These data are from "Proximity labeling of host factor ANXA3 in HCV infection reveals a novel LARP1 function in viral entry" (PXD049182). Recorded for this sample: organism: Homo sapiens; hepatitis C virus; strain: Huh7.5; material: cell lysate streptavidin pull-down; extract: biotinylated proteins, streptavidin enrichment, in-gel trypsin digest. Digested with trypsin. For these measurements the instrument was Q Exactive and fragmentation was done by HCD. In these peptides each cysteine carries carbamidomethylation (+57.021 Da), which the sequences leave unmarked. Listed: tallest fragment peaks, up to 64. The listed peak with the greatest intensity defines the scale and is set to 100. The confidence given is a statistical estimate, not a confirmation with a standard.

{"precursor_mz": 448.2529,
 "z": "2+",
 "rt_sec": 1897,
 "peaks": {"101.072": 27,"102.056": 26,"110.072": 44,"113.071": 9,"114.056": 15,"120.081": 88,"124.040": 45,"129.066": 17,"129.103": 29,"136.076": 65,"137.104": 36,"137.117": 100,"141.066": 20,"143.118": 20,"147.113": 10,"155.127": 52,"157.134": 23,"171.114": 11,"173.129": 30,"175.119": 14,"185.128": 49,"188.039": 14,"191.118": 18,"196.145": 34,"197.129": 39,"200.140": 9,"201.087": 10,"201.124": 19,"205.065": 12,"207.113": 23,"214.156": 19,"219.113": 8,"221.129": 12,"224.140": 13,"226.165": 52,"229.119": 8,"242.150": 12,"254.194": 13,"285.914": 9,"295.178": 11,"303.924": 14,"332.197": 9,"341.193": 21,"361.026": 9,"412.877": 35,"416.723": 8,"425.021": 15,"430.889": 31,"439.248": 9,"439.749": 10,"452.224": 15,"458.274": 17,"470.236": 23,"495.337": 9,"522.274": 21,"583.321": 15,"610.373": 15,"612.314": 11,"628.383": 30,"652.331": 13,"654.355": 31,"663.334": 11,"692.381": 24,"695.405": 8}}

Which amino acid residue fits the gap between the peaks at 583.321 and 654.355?
A residue mass of 71.037, that of alanine (A), matches the observed gap of 71.034.

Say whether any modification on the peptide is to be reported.
Yes, list a heavy SILAC label on K8.

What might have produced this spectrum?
{"QLALEDAK[+8.0142]": 0.99}

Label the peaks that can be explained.
* 101.072 = a1
* 102.056 = Imm-E
* 137.117 = y1-H2O
* 155.127 = y1
* 214.156 = a2
* 224.140 = b2-H2O
* 226.165 = y2
* 242.150 = b2
* 295.178 = b3-H2O
* 341.193 = y3
* 439.248 = prec-H2O^2
* 439.749 = prec-H2O^2 M+1
* 452.224 = y4-H2O
* 470.236 = y4
* 583.321 = y5
* 652.331 = b6-H2O
* 654.355 = y6